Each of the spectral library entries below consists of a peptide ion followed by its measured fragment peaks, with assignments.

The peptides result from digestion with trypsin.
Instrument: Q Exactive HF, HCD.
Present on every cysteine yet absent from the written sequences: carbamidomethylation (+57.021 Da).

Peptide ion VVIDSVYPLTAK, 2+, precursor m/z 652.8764
110.388(1.3),
120.081(2.8),
122.952(1.4),
129.102(2.6) (y1-H2O),
136.075(2.1) (imm(Y)),
145.097(4.9) (int TA-CO),
147.113(2.8) (y1),
159.112(1.7) (int SV-CO),
171.149(100.0) (a2),
171.166(2.2),
173.092(2.5) (int TA),
178.280(1.3),
183.113(1.4),
185.165(5.9) (int VI-CO),
187.108(2.3) (int SV),
199.144(78.9) (b2),
201.123(7.1) (y2-NH3),
209.487(11.2),
211.144(1.8) (int PL),
213.087(1.4),
213.160(5.0) (int VI),
218.150(2.4) (y2),
229.118(12.8) (int ID),
244.128(2.2),
268.165(1.9),
284.124(2.6) (int DSV-H2O),
287.135(1.8),
294.179(1.4) (int PLT-H2O),
298.140(2.9) (int IDS-H2O),
302.084(5.6),
302.134(2.8) (int DSV),
312.192(3.5) (int PLT),
312.228(4.5) (b3),
316.150(5.9) (int IDS),
319.198(10.5) (y3),
328.187(3.0) (int VID),
365.222(1.3),
369.213(1.7),
383.233(2.7),
397.207(3.1),
401.202(2.3),
415.217(2.3) (int VIDS),
421.745(1.4),
427.253(2.4) (b4),
465.198(1.4) (int DSVY),
482.263(1.6),
496.281(2.4) (b5-H2O),
511.324(3.0) (y5-H2O),
514.290(2.1) (b5),
529.335(56.3) (y5),
674.380(1.9) (y6-H2O),
692.399(41.5) (y6),
759.413(1.7),
763.450(1.7),
791.470(13.4) (y7),
878.499(31.2) (y8),
903.508(1.7),
975.517(2.4) (y9-H2O),
993.526(51.2) (y9),
1088.601(1.9) (y10-H2O),
1106.609(56.0) (y10),
1108.631(2.5),
1132.634(1.7),
1205.668(1.4) (y11)
Reliability: 0.99

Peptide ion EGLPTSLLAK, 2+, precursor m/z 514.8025
102.055(1.7) (a1),
103.054(2.3),
110.072(17.2),
120.081(100.0),
120.091(3.2),
129.103(9.1) (y1-H2O),
130.087(8.2) (y1-NH3),
136.076(3.3),
141.065(1.7),
147.112(15.9) (y1),
169.061(8.7) (b2-H2O),
171.113(7.6) (int GL),
175.118(1.7),
185.165(1.7),
186.312(1.8),
187.071(30.3) (b2),
187.107(7.1),
191.117(14.1),
199.107(3.9) (int PT),
215.103(2.0),
218.150(6.4) (y2),
219.113(3.0),
223.107(2.2),
227.102(1.8),
244.166(3.3),
254.150(6.4),
260.197(2.8),
272.159(1.8) (a3),
286.138(1.6) (int PTS),
299.666(1.7),
300.155(2.8) (b3),
302.076(10.3),
306.120(2.4),
307.121(2.4),
324.130(5.9),
326.169(2.6),
331.233(7.2) (y3),
365.229(50.5) (y7++),
365.778(1.8),
367.172(6.1),
381.214(2.5),
395.167(6.8),
399.224(2.4) (int LPTS),
444.314(2.3) (y4),
470.718(1.6),
484.240(1.7),
484.318(3.4),
494.291(1.9),
502.326(1.7),
512.307(6.3) (int PTSLL),
531.346(12.2) (y5),
568.831(2.0),
573.352(2.3),
587.340(2.4),
632.400(15.4) (y6),
642.384(3.4),
661.364(2.3),
696.880(3.7),
711.432(3.1) (y7-H2O),
729.451(72.2) (y7),
773.735(1.7),
998.588(10.8),
1019.472(1.8),
1020.479(2.1)
Reliability: 0.99

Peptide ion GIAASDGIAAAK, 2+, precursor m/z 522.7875
102.055(2.0),
104.184(1.3),
115.087(10.0) (int AA-CO),
129.102(9.9) (y1-H2O),
130.086(2.9) (y1-NH3),
136.076(5.1),
141.065(6.3) (int AS-H2O),
142.086(10.9),
143.082(10.0) (int AA),
143.118(100.0) (a2),
147.113(7.0) (y1),
153.138(1.4),
159.076(7.2) (int AS),
171.113(51.9) (b2),
175.119(2.3),
187.071(15.5),
187.835(1.4),
197.128(5.5),
217.118(1.6),
218.149(6.6) (y2),
242.150(39.2) (b3),
242.177(2.6),
245.076(1.9),
257.124(1.7),
268.166(2.4),
275.207(6.5),
285.192(3.1) (a4),
289.188(11.1) (y3),
289.350(1.4),
302.069(6.2),
302.112(3.0),
313.187(6.0) (b4),
316.113(13.7),
356.193(1.7),
357.694(2.1) (y8-H2O++),
360.225(18.8) (y4),
372.226(1.6),
374.274(2.1),
400.225(1.7),
420.746(2.0),
432.846(1.6),
444.206(1.8),
445.310(2.0),
487.263(2.6),
497.234(5.5) (b6-H2O),
514.280(2.2) (precursor-NH3++),
515.246(2.8) (b6),
516.350(1.9),
530.333(15.7) (y6),
558.291(1.9),
568.274(2.3),
576.981(1.6),
586.289(2.9),
613.370(1.6),
630.396(16.8),
645.357(12.2) (y7),
657.322(2.5),
726.428(13.6),
729.458(8.1),
732.388(44.0) (y8),
803.426(30.9) (y9),
856.451(1.5) (y10-H2O),
858.498(6.8),
874.462(45.7) (y10)
Reliability: 0.99

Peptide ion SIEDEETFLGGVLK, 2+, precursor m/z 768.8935
102.055(3.4) (imm(E)),
127.902(2.5),
129.102(10.9) (y1-H2O),
130.085(3.5) (y1-NH3),
136.256(2.7),
147.112(13.9) (y1),
157.134(4.3),
173.129(100.0) (a2),
183.150(3.0),
183.846(2.5),
201.124(44.8) (b2),
211.143(3.6),
242.187(4.9) (y2-H2O),
244.165(17.6),
245.076(5.9) (int ED),
260.196(10.5) (y2),
302.068(13.3),
302.112(14.3),
330.166(12.1) (b3),
356.108(3.5),
406.248(2.7),
416.285(5.0) (y4),
445.193(4.8) (b4),
473.306(24.2) (y5),
568.193(3.0),
586.392(16.8) (y6),
595.846(5.3),
635.345(2.9),
687.798(3.0),
733.458(15.0) (y7),
754.253(3.5),
756.350(2.9),
771.433(3.5),
834.510(21.5) (y8),
881.480(6.2),
963.549(19.6) (y9),
980.539(3.9),
1089.573(3.4),
1092.596(15.1) (y10),
1190.684(4.5),
1207.618(26.3) (y11),
1318.658(6.4) (y12-H2O),
1336.660(34.3) (y12)
Reliability: 0.99